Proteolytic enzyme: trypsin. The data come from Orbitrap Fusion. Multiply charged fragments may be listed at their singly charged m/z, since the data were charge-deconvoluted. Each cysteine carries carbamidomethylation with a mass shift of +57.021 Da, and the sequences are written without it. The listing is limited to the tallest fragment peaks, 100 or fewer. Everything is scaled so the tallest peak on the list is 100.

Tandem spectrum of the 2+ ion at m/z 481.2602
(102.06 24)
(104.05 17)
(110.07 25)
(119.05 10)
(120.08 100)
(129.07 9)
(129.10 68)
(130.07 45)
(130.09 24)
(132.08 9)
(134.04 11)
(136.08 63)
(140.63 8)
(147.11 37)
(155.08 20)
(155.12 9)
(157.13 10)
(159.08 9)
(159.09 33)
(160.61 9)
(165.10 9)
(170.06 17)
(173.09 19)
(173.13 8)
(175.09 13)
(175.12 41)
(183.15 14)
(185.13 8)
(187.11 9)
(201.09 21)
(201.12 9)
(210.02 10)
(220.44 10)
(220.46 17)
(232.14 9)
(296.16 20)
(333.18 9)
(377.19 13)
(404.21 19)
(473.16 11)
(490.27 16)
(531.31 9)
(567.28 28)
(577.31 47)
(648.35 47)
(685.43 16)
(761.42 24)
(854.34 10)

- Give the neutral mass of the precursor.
  The value is 960.506 Da, the product of (m/z − 1.00728) and 2.

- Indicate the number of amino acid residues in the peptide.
  9 residues long.

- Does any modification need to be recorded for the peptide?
  Nope.

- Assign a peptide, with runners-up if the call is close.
  EALASIMAR
Est. probability: 0.99

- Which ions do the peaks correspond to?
  y1	175.12
y3	377.19
y4	490.27
y5	577.31
y6	648.35
y7	761.42
b2	201.09
b3-H2O	296.16
a1	102.06
a2	173.09
imm(M)	104.05

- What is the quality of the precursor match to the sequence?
  The mass error is -0.4 ppm, as the calculated m/z is 481.2604.